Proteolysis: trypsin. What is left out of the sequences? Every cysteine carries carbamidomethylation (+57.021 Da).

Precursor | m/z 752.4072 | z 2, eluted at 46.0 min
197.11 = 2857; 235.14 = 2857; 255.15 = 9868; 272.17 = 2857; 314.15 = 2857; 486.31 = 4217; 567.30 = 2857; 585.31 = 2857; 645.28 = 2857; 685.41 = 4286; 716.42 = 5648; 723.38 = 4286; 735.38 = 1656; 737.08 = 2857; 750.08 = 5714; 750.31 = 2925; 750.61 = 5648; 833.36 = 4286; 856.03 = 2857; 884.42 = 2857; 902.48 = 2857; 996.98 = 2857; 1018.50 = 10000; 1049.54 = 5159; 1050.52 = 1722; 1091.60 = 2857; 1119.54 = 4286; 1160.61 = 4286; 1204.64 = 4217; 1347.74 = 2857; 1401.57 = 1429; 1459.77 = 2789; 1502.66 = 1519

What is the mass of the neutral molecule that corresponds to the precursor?
First m/z − 1.00728, then × 2: 1502.800 Da.

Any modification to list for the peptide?
None.

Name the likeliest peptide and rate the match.
1. GRLQFWTETLPR	0.99

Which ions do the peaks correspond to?
197.11 (b2-NH3), 255.15 (y2-NH3), 272.17 (y2), 486.31 (y4), 585.31 (b5-NH3), 716.42 (y6), 902.48 (y7), 1018.50 (b8), 1049.54 (y8), 1119.54 (b9), 1160.61 (y9-NH3)

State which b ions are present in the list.
b8 and b9.